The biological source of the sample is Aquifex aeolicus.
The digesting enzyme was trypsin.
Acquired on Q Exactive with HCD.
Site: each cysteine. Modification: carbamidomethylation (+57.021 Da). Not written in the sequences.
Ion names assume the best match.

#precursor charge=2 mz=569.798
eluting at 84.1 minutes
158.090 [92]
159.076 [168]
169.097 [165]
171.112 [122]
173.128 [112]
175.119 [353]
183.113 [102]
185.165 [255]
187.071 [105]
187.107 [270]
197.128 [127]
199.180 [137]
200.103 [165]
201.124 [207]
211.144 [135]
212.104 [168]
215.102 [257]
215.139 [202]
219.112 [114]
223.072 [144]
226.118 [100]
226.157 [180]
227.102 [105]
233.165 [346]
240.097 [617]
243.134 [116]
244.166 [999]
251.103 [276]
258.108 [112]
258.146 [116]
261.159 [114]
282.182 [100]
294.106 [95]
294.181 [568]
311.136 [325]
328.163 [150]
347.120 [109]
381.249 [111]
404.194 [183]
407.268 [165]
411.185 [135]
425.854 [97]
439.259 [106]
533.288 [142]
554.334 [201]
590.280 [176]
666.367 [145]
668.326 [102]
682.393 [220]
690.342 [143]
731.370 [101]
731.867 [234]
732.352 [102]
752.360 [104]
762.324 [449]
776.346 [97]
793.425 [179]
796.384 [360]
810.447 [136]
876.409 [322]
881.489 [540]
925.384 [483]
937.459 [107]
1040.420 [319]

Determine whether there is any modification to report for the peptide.
No, nothing to report.

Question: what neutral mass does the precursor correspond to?
In daltons, 1137.581, from (m/z − 1.00728) × 2.

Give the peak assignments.
ion	m/z
y2 +FK	294.18
y3 +I	407.27
y4 +F	554.33
y5 +Q	682.39
y6 +Q	810.45
y7 +A	881.49
b2 +EQ	258.11
y6-NH3	793.43
b2-H2O	240.10
b3-H2O	311.14
internal QAQ	328.16
internal QQF	404.19

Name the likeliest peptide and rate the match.
EQAQQFIFK (99%)